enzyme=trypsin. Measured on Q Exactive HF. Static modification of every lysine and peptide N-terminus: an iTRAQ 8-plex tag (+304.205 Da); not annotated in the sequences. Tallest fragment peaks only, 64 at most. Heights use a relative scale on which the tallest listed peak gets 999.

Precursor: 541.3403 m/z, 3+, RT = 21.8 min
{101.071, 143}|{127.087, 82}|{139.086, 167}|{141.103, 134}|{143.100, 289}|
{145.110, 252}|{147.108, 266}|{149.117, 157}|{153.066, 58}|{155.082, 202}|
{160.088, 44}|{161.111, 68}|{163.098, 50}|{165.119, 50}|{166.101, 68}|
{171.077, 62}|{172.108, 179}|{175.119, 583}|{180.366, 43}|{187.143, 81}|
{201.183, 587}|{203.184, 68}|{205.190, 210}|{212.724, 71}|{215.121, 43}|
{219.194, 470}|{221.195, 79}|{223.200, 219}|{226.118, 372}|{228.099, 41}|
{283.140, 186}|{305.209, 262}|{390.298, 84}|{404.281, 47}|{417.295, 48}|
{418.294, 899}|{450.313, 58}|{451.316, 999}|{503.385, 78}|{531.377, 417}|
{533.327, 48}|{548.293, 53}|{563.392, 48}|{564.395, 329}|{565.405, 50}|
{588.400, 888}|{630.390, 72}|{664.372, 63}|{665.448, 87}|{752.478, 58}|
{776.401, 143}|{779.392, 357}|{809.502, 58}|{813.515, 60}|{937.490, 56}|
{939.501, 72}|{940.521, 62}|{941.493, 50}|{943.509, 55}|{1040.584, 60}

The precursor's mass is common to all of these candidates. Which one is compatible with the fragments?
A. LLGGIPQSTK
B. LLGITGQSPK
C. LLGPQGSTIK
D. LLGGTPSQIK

C
The b and y ions that match come to 4 for A, 4 for B, 9 for C and 5 for D.

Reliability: 0.99
Ions assigned: 101.071 (immonium Q), 283.140 (int. GPQ), 305.209 (tag ion), 390.298 (a1), 418.294 (b1), 451.316 (y1), 503.385 (a2), 531.377 (b2), 564.395 (y2), 588.400 (b3), 665.448 (y3), 752.478 (y4), 809.502 (y5), 813.515 (b5)